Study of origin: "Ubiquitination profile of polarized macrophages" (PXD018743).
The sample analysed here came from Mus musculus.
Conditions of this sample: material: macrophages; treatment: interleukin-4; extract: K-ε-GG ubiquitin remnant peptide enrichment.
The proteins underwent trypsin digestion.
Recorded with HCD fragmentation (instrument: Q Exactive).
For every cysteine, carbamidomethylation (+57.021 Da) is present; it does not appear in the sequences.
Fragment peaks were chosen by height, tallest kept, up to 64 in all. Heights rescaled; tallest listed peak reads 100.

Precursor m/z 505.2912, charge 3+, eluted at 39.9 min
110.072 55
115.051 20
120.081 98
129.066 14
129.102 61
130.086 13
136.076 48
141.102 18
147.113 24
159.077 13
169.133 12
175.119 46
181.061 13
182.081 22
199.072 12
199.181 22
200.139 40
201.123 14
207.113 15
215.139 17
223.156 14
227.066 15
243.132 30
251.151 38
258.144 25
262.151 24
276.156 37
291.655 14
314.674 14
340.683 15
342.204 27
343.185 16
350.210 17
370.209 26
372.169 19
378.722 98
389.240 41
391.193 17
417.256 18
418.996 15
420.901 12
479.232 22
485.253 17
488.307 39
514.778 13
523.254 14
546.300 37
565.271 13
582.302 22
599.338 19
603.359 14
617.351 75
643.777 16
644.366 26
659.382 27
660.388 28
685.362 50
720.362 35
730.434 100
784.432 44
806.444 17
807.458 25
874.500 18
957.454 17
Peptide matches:
#1 KAK[+114.0429]QDVIEVIEK: leaning
#2 K[+114.0429]AKQDVIEVIEK: doubtful
The peaks do not settle the modification site.
Taxon: Mus musculus
Neutral mass: 1512.852 Da
Fragment annotation for the leading candidate:
y1-H2O	129.102
y1-NH3	130.086
y1	147.113
b2	200.139
y2-H2O	258.144
y2	276.156
int. VIE	342.204
b5++	343.185
y3	389.240
y4	488.307
y5-H2O	599.338
y5	617.351
b5	685.362
y6	730.434
b6	784.432